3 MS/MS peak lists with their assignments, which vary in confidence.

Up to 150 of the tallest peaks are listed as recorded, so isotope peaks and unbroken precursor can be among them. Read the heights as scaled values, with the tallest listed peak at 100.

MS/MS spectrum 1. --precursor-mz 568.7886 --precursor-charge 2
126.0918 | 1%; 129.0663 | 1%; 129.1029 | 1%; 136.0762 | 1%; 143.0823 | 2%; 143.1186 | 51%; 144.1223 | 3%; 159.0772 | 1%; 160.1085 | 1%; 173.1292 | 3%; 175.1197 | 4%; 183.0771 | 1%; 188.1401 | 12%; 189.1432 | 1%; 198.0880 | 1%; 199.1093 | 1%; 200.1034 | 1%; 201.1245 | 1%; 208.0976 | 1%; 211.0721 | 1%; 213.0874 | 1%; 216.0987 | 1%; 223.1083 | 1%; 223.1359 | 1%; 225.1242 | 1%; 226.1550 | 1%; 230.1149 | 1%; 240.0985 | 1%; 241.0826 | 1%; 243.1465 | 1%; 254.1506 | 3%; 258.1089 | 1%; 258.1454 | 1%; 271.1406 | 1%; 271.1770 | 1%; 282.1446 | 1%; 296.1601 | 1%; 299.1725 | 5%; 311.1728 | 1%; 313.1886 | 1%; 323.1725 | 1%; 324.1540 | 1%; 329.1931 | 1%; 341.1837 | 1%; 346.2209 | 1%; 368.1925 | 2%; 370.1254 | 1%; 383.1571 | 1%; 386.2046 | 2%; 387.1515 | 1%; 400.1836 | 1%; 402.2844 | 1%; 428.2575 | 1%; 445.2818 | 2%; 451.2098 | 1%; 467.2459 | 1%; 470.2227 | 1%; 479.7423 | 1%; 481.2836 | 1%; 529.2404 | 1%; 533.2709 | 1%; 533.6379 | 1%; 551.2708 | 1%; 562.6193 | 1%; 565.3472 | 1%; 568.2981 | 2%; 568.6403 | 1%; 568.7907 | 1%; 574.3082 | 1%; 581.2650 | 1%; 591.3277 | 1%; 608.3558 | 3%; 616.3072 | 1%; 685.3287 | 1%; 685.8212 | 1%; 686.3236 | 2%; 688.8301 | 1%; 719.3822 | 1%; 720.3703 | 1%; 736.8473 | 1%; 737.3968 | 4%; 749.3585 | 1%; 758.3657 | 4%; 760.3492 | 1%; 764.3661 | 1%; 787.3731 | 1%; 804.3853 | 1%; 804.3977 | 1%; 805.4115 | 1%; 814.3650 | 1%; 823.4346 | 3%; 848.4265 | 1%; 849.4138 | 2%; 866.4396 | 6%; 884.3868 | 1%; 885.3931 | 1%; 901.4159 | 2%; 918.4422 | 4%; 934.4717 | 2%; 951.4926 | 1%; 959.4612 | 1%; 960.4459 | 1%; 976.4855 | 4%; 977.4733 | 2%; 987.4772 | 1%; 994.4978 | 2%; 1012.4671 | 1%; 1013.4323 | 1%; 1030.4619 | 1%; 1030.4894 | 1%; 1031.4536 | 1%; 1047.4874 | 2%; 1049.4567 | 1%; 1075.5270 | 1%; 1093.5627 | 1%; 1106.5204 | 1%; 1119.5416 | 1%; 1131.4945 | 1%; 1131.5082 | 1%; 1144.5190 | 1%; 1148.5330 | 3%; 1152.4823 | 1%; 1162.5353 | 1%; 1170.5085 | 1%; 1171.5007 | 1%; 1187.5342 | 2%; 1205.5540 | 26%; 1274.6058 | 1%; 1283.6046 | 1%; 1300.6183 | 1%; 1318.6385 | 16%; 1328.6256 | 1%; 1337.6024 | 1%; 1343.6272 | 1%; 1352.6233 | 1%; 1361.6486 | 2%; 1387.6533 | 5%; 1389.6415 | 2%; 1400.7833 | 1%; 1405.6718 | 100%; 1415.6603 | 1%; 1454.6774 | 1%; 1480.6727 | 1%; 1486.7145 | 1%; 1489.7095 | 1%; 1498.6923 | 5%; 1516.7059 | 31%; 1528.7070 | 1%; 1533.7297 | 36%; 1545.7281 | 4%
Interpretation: AAQEEYVK[Carbamyl]R (40%)
Fragment annotation: {"136.0762": "immonium Y", "143.0823": "b2", "175.1197": "y1", "243.1465": "a3", "271.1406": "b3", "329.1931": "y2-NH3", "346.2209": "y2", "383.1571": "b4-NH3", "400.1836": "b4", "533.2709": "y8^2", "568.7907": "p^2", "591.3277": "y4-NH3", "608.3558": "y4", "719.3822": "y5-H2O", "720.3703": "y5-NH3", "737.3968": "y5", "848.4265": "y6-H2O", "849.4138": "y6-NH3", "866.4396": "y6", "976.4855": "y7-H2O", "977.4733": "y7-NH3", "994.4978": "y7"}

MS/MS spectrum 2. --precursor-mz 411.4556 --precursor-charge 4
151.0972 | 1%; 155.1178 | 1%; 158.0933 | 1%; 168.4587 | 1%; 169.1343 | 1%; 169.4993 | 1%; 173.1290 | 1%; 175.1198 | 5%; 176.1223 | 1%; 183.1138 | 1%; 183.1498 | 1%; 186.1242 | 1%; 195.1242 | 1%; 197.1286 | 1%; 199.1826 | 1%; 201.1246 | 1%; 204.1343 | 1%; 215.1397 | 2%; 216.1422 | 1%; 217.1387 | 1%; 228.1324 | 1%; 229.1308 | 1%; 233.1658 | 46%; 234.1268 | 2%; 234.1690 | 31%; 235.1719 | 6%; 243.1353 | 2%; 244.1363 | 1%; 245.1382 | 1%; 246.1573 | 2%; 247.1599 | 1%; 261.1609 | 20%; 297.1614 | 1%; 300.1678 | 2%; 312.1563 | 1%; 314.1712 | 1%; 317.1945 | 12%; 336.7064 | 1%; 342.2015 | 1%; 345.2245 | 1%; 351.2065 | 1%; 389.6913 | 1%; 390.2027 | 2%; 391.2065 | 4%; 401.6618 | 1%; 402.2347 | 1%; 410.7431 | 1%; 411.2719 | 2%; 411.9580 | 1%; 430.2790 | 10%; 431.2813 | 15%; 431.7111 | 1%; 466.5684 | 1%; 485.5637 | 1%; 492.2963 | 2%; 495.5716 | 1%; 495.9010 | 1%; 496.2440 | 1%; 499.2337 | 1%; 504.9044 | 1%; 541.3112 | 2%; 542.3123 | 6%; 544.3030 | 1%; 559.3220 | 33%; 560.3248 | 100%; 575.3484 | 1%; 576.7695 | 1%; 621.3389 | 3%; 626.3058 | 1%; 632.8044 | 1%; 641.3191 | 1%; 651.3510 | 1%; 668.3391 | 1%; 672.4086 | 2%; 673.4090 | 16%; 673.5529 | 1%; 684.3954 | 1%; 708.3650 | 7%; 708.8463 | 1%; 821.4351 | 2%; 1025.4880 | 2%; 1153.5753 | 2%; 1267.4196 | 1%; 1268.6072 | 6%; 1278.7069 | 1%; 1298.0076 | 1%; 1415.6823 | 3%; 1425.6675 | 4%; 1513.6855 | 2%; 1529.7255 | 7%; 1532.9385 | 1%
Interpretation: INFDKYHPGYFGK[Carbamidomethyl] (20%); alternatively INFDKYH[Carbamidomethyl]PGYFGK (15%)
The peaks do not settle the modification site.
Fragment annotation, taking the likeliest candidate: {"186.1242": "y1-H2O", "204.1343": "y1", "228.1324": "b2", "261.1609": "y2", "391.2065": "b6^2", "431.7111": "y7^2", "626.3058": "y10-NH3^2", "1025.4880": "y8", "1153.5753": "y9", "1268.6072": "y10", "1415.6823": "y11", "1529.7255": "y12"}

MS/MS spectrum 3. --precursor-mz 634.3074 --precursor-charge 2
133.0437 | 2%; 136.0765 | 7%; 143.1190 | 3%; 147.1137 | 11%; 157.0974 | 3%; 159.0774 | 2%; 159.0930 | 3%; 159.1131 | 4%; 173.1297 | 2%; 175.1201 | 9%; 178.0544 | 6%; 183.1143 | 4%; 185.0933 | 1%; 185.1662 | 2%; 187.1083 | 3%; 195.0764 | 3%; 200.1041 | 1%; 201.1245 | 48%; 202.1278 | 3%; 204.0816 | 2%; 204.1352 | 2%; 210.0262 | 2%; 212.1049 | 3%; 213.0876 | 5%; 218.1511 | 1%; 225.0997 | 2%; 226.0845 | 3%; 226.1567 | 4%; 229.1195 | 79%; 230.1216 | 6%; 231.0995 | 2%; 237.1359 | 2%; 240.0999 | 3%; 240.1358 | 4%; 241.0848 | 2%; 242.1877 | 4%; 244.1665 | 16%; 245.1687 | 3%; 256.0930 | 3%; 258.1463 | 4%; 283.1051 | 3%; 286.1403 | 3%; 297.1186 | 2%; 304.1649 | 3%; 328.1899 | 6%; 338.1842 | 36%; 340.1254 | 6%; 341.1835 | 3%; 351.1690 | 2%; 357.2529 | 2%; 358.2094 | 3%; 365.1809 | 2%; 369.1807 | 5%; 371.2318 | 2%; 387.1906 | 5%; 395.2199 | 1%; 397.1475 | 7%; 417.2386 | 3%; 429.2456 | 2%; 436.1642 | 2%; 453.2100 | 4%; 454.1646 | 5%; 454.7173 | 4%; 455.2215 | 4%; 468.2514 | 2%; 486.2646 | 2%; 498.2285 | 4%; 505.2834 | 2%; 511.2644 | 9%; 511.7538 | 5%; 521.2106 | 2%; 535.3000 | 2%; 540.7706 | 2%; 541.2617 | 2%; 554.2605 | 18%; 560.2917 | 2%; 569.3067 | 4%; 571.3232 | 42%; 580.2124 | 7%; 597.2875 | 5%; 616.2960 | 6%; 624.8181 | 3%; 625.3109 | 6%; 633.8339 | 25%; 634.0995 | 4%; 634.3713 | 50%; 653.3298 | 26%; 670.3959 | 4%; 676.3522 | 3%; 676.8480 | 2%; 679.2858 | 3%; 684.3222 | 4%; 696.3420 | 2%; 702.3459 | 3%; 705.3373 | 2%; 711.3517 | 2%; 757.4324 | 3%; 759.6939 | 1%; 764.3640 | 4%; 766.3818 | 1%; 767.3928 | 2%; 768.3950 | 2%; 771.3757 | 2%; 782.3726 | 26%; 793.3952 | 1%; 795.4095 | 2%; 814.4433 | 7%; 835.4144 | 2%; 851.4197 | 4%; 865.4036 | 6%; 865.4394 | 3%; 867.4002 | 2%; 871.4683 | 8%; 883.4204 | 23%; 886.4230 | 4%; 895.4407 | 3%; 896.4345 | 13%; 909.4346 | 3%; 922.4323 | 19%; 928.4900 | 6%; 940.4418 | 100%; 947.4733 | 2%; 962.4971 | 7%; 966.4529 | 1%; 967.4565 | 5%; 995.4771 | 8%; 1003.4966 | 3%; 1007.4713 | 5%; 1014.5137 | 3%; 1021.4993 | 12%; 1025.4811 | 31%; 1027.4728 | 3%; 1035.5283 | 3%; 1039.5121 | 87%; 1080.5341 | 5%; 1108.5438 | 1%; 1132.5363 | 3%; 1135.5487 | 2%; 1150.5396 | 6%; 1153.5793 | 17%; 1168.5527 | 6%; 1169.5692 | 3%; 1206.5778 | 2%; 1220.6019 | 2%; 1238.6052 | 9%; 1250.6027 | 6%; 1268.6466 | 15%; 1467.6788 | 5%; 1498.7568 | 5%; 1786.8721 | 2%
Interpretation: VEVGTEVTDYR (90%)
Mass error: -7.1 ppm
Fragment annotation: {"136.0765": "immonium Y", "157.0974": "int(VG)", "159.0774": "int(GT)", "175.1201": "y1", "201.1245": "a2", "202.1278": "a2 iso1", "213.0876": "int(TE-H2O)", "229.1195": "b2", "230.1216": "b2 iso1", "231.0995": "int(TE)", "240.1358": "int(VGT-H2O)", "258.1463": "int(VGT)", "286.1403": "int(EVG)", "328.1899": "b3", "338.1842": "y2", "387.1906": "int(EVGT)", "453.2100": "y3", "468.2514": "b5-H2O", "554.2605": "y4", "597.2875": "b6-H2O", "625.3109": "p-H2O^2", "653.3298": "y5", "764.3640": "y6-H2O", "782.3726": "y6", "865.4036": "y7-H2O", "883.4204": "y7", "922.4323": "y8-H2O", "940.4418": "y8", "1021.4993": "y9-H2O", "1039.5121": "y9", "1150.5396": "y10-H2O", "1168.5527": "y10"}

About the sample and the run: The sample originates from Homo sapiens. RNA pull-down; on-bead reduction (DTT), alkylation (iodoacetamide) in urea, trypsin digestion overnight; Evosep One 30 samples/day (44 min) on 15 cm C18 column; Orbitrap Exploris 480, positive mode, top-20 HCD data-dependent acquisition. Protease: trypsin. Acquisition instrument: Orbitrap Exploris 480. Fragments with a clear isotope pattern were recalculated as singly charged ions.